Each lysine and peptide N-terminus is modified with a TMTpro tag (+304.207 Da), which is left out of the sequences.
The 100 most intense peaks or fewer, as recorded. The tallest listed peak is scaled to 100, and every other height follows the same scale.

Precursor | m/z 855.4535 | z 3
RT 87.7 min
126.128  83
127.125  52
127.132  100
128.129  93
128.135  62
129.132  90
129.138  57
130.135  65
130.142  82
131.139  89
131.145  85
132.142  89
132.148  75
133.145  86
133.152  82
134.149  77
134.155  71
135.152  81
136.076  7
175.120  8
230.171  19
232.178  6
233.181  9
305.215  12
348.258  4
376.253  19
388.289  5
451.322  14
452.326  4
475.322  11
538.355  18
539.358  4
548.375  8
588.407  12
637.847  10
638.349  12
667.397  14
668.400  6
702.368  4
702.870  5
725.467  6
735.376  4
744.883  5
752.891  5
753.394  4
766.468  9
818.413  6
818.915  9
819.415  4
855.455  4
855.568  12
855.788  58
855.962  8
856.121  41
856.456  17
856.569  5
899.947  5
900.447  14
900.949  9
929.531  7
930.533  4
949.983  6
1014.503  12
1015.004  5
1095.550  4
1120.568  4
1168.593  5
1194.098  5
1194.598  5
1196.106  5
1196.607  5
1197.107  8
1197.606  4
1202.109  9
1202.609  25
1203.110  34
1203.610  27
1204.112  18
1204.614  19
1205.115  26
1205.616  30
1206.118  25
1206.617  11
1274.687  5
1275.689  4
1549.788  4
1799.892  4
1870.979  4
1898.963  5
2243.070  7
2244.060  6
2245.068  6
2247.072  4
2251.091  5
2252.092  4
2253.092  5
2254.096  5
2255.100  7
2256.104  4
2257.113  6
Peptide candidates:
- AVIHYRDDETMYVESK	99%
Formula: C101[13C]14H180N24[15N]4O35S
Explained intensity: 74%
Bond coverage: 12 of 15
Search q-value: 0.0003
Source protein: Actin-related protein 2/3 complex subunit 2 (Arpc2, Q9CVB6)
Residues: 142-157
Order taken from the database: Y5-D8
Ions assigned: 127.132 [reporter], 128.129 [reporter], 129.132 [reporter], 132.142 [reporter], 131.139 [reporter], 133.145 [reporter], 131.145 [reporter], 126.128 [reporter], 133.152 [reporter], 130.142 [reporter], 135.152 [reporter], 134.149 [reporter], 132.148 [reporter], 134.155 [reporter], 130.135 [reporter], 128.135 [reporter], 129.138 [reporter], 127.125 [reporter], 376.253 [b1], 538.355 [y2], 667.397 [y3], 451.322 [y1], 305.215 [cleaved tag], 638.349 [b8(2+) 13C], 588.407 [b3], 475.322 [b2], 637.847 [b8(2+)], 766.468 [y4], 818.915 [b11(2+) 13C], 136.076 [Imm-Y], 929.531 [y5], 668.400 [y3 13C], 725.467 [b4], 818.413 [b11(2+)], 752.891 [b10(2+)], 899.947 [b12(2+)], 1274.687 [b8], 702.870 [b9(2+) 13C], 1275.689 [b8 13C], 539.358 [y2 13C], 855.455 [precursor(3+)], 930.533 [y5 13C], 348.258 [a1], 702.368 [b9(2+)], 452.326 [y1 13C], 819.415 [b11(2+) 13C2], 753.394 [b10(2+) 13C]

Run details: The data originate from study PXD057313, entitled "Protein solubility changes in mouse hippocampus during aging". The biological source of the sample is Mus musculus. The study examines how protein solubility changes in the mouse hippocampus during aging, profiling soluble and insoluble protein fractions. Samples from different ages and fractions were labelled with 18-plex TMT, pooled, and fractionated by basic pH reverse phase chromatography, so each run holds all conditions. Recorded for this sample: run type: fraction series; material: hippocampus; fraction: 40. The protease used was trypsin. Acquisition: HCD on Orbitrap Exploris 480.